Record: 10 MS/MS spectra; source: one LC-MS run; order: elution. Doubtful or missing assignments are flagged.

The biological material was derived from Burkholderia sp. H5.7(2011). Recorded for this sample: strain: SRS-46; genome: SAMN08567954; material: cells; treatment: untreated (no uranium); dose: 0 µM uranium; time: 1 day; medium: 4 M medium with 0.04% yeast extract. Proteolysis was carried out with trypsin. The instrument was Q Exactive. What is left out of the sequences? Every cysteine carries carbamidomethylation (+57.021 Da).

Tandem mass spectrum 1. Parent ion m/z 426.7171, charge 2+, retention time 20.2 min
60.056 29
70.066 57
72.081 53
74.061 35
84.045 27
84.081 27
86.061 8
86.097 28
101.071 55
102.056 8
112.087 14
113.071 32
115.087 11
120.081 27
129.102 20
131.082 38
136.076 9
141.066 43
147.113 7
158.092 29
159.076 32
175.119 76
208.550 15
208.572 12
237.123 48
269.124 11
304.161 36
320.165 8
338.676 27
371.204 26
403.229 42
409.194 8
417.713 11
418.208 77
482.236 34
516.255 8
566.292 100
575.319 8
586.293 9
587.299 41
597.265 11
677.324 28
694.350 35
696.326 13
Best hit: GTQYVER (confidence 95%)
Modifications: none
Error: +6.9 ppm
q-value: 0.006
Residues whose order the peaks leave open: G1-T2
Annotation: {"immonium V": 72.081, "immonium T": 74.061, "immonium E-H2O": 84.045, "immonium Q": 101.071, "immonium E": 102.056, "immonium R-NH3": 112.087, "a2": 131.082, "immonium Y": 136.076, "b2-H2O": 141.066, "y1-NH3": 158.092, "b2": 159.076, "y1": 175.119, "b3-H2O": 269.124, "y2": 304.161, "y5-H2O²⁺": 338.676, "y3": 403.229, "y4": 566.292, "y5-NH3": 677.324, "y5": 694.350}
Probable second peptide in the scan: RVDYSGR [z=2] - b3 371.204, y4 482.236, y5 597.265, y6 696.326

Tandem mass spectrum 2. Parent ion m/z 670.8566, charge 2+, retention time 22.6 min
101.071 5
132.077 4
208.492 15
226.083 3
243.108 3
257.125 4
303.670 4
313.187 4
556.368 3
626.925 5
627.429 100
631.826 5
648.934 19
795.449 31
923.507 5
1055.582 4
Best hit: no peptide assigned

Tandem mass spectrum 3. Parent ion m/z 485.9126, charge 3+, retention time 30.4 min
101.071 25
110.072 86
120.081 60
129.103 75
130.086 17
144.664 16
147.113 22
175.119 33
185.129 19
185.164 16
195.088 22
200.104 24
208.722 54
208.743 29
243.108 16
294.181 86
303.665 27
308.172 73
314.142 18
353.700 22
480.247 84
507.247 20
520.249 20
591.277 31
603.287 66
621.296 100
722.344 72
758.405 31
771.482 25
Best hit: no reliable match

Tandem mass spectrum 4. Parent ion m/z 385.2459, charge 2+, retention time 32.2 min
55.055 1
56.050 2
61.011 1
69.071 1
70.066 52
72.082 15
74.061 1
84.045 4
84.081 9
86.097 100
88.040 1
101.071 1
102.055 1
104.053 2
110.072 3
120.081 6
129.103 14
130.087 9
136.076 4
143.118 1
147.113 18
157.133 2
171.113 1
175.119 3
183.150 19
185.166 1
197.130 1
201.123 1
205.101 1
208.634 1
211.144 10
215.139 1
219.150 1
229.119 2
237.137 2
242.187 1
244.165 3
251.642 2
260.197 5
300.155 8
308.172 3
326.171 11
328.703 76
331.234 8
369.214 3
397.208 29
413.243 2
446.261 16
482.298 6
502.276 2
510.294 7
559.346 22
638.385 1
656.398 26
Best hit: LPLDAIK (confidence 95%)
Modifications: none
Error: +3.5 ppm
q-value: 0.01
Residues whose order the peaks leave open: none
Annotation: {"immonium P": 70.066, "immonium K-NH3": 84.081, "immonium L/I": 86.097, "immonium D": 88.040, "y1-H2O": 129.103, "y1-NH3": 130.087, "y1": 147.113, "a2": 183.150, "int LD-CO": 201.123, "b2": 211.144, "int LD": 229.119, "y2-H2O": 242.187, "y2": 260.197, "int LDA": 300.155, "int PLD": 326.171, "y6²⁺": 328.703, "y3": 331.234, "int PLDA": 397.208, "int LDAI": 413.243, "y4": 446.261, "a5": 482.298, "b5": 510.294, "y5": 559.346, "y6-H2O": 638.385, "y6": 656.398}

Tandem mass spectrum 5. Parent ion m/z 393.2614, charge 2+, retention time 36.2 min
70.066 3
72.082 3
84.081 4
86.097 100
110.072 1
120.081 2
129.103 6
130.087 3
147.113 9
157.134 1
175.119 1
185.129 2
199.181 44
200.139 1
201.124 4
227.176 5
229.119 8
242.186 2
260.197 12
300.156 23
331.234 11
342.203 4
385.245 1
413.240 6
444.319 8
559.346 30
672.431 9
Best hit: LLDALLK (confidence 45%); LIDAILK (confidence 45%)
Leucine and isoleucine cannot be told apart here.
Annotation (best match): {"immonium K-NH3": 84.081, "immonium L/I": 86.097, "y1-H2O": 129.103, "y1-NH3": 130.087, "y1": 147.113, "int AL-CO": 157.134, "int AL": 185.129, "a2": 199.181, "int LD-CO": 201.124, "b2": 227.176, "int LD": 229.119, "y2-H2O": 242.186, "y2": 260.197, "int LDA": 300.156, "b3": 342.203, "a4": 385.245, "b4": 413.240, "y4": 444.319, "y5": 559.346, "y6": 672.431}

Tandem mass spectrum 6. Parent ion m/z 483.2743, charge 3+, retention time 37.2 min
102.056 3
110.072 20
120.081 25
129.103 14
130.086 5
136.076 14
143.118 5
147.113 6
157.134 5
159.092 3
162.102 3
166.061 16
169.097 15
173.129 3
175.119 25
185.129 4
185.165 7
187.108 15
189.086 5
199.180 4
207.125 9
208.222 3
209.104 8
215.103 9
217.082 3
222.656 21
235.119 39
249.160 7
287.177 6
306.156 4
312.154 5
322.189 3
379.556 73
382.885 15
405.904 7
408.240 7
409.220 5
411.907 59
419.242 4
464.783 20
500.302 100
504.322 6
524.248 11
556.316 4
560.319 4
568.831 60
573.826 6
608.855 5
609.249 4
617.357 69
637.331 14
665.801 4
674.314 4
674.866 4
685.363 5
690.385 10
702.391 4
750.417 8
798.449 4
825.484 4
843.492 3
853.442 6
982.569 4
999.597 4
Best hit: not identified

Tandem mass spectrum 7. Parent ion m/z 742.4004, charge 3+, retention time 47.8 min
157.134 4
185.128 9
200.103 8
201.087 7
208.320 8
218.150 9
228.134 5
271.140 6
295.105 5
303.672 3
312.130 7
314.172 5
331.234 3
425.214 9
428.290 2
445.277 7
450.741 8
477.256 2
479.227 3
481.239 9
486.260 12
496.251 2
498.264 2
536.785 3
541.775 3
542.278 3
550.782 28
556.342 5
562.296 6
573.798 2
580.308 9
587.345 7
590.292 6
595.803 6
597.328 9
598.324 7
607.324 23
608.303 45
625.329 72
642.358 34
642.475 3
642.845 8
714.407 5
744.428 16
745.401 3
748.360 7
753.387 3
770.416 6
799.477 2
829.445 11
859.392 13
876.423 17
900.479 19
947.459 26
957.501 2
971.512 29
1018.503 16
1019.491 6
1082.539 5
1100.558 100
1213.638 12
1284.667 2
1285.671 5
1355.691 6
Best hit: no peptide assigned

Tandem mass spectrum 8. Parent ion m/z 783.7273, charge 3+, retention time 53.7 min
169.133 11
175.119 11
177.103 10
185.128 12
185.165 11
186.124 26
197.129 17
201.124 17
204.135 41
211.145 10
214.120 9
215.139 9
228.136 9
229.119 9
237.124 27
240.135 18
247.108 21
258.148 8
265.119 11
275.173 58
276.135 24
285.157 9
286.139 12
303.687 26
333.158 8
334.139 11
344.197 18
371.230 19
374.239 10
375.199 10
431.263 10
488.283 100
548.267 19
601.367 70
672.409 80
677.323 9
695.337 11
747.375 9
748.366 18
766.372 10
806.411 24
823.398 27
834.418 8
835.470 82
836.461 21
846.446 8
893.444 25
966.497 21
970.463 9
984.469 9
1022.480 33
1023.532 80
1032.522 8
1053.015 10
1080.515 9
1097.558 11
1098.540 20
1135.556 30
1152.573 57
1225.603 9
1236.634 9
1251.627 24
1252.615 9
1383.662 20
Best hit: none found

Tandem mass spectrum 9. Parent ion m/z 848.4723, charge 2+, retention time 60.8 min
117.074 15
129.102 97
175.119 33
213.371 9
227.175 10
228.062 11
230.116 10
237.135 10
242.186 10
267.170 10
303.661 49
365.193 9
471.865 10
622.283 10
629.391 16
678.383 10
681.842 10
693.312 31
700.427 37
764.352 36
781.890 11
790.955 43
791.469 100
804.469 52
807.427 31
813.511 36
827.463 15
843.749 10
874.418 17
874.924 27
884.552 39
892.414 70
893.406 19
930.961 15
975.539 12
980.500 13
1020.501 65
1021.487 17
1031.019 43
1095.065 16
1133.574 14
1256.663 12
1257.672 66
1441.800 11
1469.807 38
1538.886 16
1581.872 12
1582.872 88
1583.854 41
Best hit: not identified

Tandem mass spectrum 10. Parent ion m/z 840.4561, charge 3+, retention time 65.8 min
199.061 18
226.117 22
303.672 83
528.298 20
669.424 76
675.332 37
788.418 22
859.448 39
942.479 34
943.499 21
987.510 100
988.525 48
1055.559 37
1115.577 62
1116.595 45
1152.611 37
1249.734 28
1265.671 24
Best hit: unassigned